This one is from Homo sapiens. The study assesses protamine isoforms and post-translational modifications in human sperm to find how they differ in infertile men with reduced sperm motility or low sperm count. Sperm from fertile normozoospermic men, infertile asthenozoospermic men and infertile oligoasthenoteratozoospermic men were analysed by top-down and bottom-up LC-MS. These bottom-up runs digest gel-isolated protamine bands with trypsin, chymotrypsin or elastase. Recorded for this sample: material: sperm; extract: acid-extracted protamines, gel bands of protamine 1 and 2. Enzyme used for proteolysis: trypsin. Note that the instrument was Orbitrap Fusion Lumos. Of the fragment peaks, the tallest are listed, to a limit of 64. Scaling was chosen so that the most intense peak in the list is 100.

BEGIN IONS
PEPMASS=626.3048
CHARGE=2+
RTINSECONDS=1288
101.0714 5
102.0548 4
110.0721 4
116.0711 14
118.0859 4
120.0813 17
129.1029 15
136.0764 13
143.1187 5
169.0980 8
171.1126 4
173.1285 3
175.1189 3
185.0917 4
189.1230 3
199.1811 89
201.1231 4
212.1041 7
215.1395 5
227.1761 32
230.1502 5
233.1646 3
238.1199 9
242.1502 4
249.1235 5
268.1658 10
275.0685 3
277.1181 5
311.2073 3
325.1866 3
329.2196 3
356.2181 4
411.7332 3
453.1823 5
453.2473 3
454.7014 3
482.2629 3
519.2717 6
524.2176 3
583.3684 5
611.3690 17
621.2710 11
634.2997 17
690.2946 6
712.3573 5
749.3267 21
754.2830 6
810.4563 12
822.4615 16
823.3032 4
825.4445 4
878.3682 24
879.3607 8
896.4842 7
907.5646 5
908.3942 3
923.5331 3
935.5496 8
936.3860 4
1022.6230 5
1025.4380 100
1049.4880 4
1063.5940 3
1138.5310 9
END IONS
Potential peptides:
#1 IIFEDDRC[Carbamidomethyl]LA (99%)
Calculated mass: 1250.5965 Da
Error: -1.2 ppm
Share of listed intensity explained: 52%
Backbone bonds with an ion: 6 of 9
Protein match: Adenosine 5'-monophosphoramidase HINT1 (HINT1, P49773)
Neutral mass: 1250.595 Da
Order not shown by the fragments: R7-A10
Assigned peaks:
519.2717,y4
634.2997,y5
749.3267,y6
878.3682,y7
1025.4380,y8
1138.5310,y9
227.1761,b2
199.1811,a2
249.1235,internal FE-CO
277.1181,internal FE
102.0548,imm(E)
120.0813,imm(F)